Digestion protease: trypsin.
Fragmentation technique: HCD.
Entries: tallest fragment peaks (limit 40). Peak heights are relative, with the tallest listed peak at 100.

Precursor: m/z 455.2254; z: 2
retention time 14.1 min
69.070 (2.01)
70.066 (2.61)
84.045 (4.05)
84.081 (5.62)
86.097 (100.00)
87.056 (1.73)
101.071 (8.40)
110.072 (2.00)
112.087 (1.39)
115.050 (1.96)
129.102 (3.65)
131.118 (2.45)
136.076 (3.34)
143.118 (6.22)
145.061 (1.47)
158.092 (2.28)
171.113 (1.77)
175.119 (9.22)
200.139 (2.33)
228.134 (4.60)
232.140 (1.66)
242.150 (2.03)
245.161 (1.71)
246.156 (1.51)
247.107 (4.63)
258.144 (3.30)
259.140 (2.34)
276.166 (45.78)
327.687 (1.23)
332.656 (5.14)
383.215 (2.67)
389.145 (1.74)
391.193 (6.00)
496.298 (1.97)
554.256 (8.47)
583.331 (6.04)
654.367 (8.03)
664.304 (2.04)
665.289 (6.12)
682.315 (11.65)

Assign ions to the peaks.
175.119	y1 +R
276.166	y2 +T
391.193	y3 +D
554.256	y4 +Y
682.315	y5 +Q
115.050	b2 +GG
228.134	b3 +I
158.092	y1-NH3
259.140	y2-NH3
664.304	y5-H2O
665.289	y5-NH3
332.656	y5-H2O++
87.056	a2
200.139	a3
143.118	int. GI-CO
171.113	int. GI
242.150	int. IQ
84.045	imm(Q-NH3)
86.097	imm(L/I)
101.071	imm(Q)
112.087	imm(R-NH3)
136.076	imm(Y)

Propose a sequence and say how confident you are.
GGIQYDTR, secure

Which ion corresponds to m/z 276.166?
The m/z 276.166 peak is y2, meaning the last 2 residues (TR), charge 1+.

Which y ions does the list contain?
y1, y2, y3, y4 and y5.